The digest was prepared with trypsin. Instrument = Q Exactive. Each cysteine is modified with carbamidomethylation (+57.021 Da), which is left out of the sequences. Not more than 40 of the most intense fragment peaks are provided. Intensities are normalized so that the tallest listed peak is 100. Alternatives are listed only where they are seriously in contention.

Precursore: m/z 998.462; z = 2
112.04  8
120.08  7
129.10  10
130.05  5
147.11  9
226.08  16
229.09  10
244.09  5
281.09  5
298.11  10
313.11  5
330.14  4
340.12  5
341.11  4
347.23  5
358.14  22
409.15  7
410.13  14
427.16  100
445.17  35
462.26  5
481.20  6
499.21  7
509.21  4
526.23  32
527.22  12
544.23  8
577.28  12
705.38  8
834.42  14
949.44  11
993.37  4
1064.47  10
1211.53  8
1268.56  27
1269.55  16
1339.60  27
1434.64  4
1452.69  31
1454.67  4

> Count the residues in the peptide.
Residues: 18.

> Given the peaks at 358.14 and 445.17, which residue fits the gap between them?
They sit 87.03 apart, and that matches serine (S) (residue mass 87.03).

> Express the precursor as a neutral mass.
Applying (m/z − 1.00728) × 2 yields 1994.909 Da.

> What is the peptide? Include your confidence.
[+42.0106]-SNNSVIAGFDDEKDDSLK
Probability correct: 0.99

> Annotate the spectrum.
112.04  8 [unknown]
120.08  7 [immonium F]
129.10  10 [y1-H2O]
130.05  5 [b1]
147.11  9 [y1]
226.08  16 [b2-H2O]
229.09  10 [int. NN]
244.09  5 [b2]
281.09  5 [unknown]
298.11  10 [unknown]
313.11  5 [unknown]
330.14  4 [a3]
340.12  5 [b3-H2O]
341.11  4 [b3-NH3]
347.23  5 [y3]
358.14  22 [b3]
409.15  7 [unknown]
410.13  14 [unknown]
427.16  100 [b4-H2O]
445.17  35 [b4]
462.26  5 [y4]
481.20  6 [unknown]
499.21  7 [unknown]
509.21  4 [unknown]
526.23  32 [b5-H2O]
527.22  12 [unknown]
544.23  8 [b5]
577.28  12 [y5]
705.38  8 [y6]
834.42  14 [y7]
949.44  11 [y8]
993.37  4 [unknown]
1064.47  10 [y9]
1211.53  8 [y10]
1268.56  27 [y11]
1269.55  16 [unknown]
1339.60  27 [y12]
1434.64  4 [unknown]
1452.69  31 [y13]
1454.67  4 [unknown]

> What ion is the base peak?
The peak at m/z 427.16 is the ion b4-H2O, which here means the first 4 residues (SNNS), charge 1+ after loss of water.

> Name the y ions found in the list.
y1, y3, y4, y5, y6, y7, y8, y9, y10, y11, y12 and y13.

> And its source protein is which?
Anti-sigma factor antagonist (TPE_0815, S6A375, Treponema pedis), residues 2 to 19.

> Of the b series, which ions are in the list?
b1, b2, b3, b4 and b5.